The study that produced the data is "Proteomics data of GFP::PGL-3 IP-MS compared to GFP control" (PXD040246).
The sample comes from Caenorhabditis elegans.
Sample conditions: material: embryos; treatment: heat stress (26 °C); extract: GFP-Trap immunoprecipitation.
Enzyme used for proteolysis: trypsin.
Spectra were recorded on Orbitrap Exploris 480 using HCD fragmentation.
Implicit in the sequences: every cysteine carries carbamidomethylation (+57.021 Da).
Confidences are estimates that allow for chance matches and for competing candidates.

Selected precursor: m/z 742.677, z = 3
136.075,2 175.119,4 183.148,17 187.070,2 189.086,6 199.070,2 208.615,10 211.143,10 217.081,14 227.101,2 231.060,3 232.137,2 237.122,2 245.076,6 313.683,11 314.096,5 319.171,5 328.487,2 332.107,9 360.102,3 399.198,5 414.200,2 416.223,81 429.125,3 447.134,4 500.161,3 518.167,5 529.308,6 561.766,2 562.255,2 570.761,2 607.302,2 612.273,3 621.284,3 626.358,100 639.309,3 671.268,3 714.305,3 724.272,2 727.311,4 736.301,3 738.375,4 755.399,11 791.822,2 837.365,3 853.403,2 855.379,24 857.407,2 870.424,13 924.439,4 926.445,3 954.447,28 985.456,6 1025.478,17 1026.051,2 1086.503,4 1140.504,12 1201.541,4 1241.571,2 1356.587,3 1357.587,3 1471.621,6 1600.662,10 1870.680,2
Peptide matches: {"TDTTDHALVADTDDEPIPSGR": 0.99}
Protein: Ubiquitin carboxyl-terminal hydrolase 47 (CELE_T05H10.1, Q22240); Location: 843-863; Order taken from the database: T1-D2, T3-H6, A7-L8
Fragment matches:
y1 175.12
y2 232.14
y3 319.17
y4 416.22
y4++ 208.62
y5 529.31
y6 626.36
y6++ 313.68
y7 755.40
y8 870.42
y9 985.46
y10 1086.50
y11 1201.54
b2 217.08
b6 671.27
b8 855.38
b9 954.45
b10 1025.48
b11 1140.50
b11++ 570.76
b12 1241.57
b12++ 621.28
b13 1356.59
b14 1471.62
b14++ 736.30
b15 1600.66
y4-NH3 399.20
y7-NH3 738.38
y8-NH3 853.40
b2-H2O 199.07
b8-H2O 837.37
b11-H2O++ 561.77
b12-H2O++ 612.27
b14-H2O++ 727.31
b15-H2O++ 791.82
a2 189.09
int PI-CO 183.15
int AD 187.07
int PI 211.14
int EP 227.10
int DD 231.06
int DE 245.08
int DTD-H2O 314.10
int DTD 332.11
int DDE 360.10
int DTDD 447.13
b13 13C 1357.59